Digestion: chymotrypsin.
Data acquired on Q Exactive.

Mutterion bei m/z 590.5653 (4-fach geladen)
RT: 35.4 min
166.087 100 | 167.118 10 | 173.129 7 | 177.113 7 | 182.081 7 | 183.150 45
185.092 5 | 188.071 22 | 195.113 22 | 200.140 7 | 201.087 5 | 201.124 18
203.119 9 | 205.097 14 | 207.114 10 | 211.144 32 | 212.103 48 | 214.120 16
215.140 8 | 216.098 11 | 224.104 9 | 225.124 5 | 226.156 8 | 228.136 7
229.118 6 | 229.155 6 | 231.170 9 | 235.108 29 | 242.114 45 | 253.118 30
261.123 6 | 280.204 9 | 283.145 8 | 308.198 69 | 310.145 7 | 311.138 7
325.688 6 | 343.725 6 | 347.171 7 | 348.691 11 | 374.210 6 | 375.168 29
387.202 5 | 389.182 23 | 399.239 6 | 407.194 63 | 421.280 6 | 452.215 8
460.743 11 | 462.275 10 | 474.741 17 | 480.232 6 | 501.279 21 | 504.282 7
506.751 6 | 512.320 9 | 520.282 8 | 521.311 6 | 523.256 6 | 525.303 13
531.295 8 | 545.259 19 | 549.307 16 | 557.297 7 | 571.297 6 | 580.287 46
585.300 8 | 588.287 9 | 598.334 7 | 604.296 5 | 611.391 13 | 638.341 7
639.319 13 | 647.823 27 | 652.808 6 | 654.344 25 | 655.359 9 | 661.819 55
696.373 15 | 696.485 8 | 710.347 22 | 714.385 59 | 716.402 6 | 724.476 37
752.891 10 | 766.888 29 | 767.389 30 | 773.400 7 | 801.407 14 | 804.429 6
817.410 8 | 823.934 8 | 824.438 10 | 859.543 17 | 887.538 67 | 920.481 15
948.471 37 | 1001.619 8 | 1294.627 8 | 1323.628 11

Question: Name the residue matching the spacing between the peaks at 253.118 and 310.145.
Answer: The residue mass of glycine (G) is 57.021, which matches the gap of 57.027.

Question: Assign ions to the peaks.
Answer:
166.087  y1+ +F
253.118  y2+ +S
310.145  y3+ +G
407.194  y4+ +P
520.282  y5+ +L
714.385  y7+ +PP
501.279  b4+
638.341  b5+ +H
801.407  b6+ +Y
948.471  b7+ +F
474.741  b7++
580.287  b9++ +PN
661.819  b10++ +Y
710.347  b11++ +P
766.888  b12++ +L
920.481  b15++ +LPP
235.108  y2-H2O+
389.182  y4-H2O+
696.373  y7-H2O+
652.808  b10-H2O++
224.104  int PGS-H2O
242.114  int PGS
308.198  int LPP
374.210  int YPL
375.168  int PNY
421.280  int PLLP
462.275  int PPLPG
549.307  int PPLPGS
585.300  int PNYPL
767.389  b12++ M+1

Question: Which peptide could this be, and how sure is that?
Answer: RKTDHYFPNYPLLPPLPGSF
ID confidence: near certain
Could also be: n/a

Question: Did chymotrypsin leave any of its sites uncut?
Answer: Total missed: 2 (after Y6 and L12).

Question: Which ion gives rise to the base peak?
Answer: Peak at m/z 166.087, assigned y1+: the last residue (F), charge 1+.

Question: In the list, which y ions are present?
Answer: y1, y2, y3, y4, y5 and y7.

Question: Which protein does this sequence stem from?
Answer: Lipoprotein (NITMOv2_1527, A0A0K2GBJ4), residues 166 to 185.